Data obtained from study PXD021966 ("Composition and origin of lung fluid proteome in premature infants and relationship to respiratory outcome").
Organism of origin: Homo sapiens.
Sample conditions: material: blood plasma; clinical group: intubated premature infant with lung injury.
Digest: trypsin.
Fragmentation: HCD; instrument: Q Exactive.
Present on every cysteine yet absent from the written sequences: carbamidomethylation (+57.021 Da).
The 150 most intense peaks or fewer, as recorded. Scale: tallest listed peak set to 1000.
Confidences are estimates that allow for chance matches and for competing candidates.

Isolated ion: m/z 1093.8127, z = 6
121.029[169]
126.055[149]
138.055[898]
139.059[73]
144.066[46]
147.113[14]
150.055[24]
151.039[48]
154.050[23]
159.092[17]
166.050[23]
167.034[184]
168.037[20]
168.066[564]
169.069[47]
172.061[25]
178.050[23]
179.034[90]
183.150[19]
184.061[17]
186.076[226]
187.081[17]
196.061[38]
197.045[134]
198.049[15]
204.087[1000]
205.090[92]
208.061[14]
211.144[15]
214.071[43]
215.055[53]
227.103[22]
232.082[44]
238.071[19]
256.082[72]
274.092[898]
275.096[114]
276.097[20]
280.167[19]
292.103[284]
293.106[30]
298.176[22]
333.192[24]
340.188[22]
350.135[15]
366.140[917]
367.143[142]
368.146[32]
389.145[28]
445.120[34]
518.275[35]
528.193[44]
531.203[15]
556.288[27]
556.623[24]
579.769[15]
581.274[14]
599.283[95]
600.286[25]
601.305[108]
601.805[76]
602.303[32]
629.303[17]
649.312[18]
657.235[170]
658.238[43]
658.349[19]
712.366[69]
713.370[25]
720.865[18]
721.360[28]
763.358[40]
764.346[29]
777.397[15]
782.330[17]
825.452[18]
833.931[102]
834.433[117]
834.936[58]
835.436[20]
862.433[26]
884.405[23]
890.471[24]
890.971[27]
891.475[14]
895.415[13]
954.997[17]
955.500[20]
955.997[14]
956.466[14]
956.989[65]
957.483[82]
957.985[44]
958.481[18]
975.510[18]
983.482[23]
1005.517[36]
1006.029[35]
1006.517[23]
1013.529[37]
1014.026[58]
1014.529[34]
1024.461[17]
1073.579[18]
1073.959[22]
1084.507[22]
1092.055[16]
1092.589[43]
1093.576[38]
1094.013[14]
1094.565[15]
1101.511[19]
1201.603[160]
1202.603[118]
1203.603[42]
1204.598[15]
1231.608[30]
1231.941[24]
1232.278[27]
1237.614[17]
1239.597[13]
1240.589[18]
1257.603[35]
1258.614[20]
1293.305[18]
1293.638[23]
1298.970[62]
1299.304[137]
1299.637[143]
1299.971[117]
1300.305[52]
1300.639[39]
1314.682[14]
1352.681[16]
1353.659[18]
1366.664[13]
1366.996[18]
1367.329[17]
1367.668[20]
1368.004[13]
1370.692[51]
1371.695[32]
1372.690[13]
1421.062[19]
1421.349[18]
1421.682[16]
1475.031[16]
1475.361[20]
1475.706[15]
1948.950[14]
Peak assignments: 833.931 -> y(14)++, 556.288 -> y(14)+++, 890.471 -> y(15)++, 954.997 -> y(16)++, 1005.517 -> y(17)++, 782.330 -> b(7), 895.415 -> b(8), 1024.461 -> b(9), 712.366 -> y(12)-NH3++, 138.055 -> oxonium HexNAc fragment, 144.066 -> oxonium HexNAc fragment, 168.066 -> oxonium HexNAc-2H2O, 186.076 -> oxonium HexNAc-H2O, 204.087 -> oxonium HexNAc, 366.140 -> oxonium HexHexNAc, 528.193 -> oxonium Hex2HexNAc, 1298.970 -> Y1+++, 1366.664 -> Y2+++, 183.150 -> internal IP-CO, 211.144 -> internal IP, 227.103 -> internal PE, 340.188 -> internal EIP, 139.059 -> oxonium HexNAc fragment iso1, 169.069 -> oxonium HexNAc-2H2O iso1, 187.081 -> oxonium HexNAc-H2O iso1, 205.090 -> oxonium HexNAc iso1, 367.143 -> oxonium HexHexNAc iso1, 368.146 -> oxonium HexHexNAc iso2, 556.623 -> y(14)+++ iso1, 834.433 -> y(14)++ iso1, 834.936 -> y(14)++ iso2, 835.436 -> y(14)++ iso3, 890.971 -> y(15)++ iso1, 891.475 -> y(15)++ iso2, 955.500 -> y(16)++ iso1, 955.997 -> y(16)++ iso2, 1299.304 -> Y1+++ iso1, 1299.637 -> Y1+++ iso2, 1299.971 -> Y1+++ iso3, 1366.996 -> Y2+++ iso1, 1367.329 -> Y2+++ iso2, 1367.668 -> Y2+++ iso3
Suggested sequence: ADTHDEILEGLNFNLTEIPEAQIHEGFQELLR with an N-glycan of about 2864 Da, composition not settled, taking the precursor as the M+2 isotope peak
Certainty: fairly confident
Precursor neutral mass: 6556.833 Da